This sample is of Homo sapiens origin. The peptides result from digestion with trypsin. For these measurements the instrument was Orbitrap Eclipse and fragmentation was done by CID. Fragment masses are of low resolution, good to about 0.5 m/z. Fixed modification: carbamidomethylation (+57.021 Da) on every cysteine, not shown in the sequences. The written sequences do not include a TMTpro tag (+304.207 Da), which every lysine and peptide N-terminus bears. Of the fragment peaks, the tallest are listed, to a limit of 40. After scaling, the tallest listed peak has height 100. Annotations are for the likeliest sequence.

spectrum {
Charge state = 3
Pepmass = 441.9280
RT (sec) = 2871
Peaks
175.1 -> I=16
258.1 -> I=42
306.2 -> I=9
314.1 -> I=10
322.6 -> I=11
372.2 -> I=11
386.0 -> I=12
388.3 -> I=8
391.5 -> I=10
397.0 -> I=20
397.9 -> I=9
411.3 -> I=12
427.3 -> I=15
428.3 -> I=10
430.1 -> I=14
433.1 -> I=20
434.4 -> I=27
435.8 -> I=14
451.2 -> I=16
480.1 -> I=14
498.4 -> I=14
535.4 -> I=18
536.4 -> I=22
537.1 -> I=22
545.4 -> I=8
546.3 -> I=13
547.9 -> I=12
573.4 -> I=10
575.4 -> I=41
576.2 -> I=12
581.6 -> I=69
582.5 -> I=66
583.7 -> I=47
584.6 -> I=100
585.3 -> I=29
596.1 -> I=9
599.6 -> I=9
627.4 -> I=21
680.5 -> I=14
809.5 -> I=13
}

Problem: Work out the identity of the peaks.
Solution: 175.1: y1; 258.1: y4(2+); 372.2: y6(2+); 434.4: b1; 581.6: b2; 680.5: b3; 809.5: b4; 575.4: b7(2+); 498.4: y4-NH3

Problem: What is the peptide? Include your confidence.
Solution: EFVEALRR
Reliability: 99%

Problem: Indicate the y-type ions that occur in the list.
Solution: y1, y4 and y6.

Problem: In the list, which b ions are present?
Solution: b1, b2, b3, b4 and b7.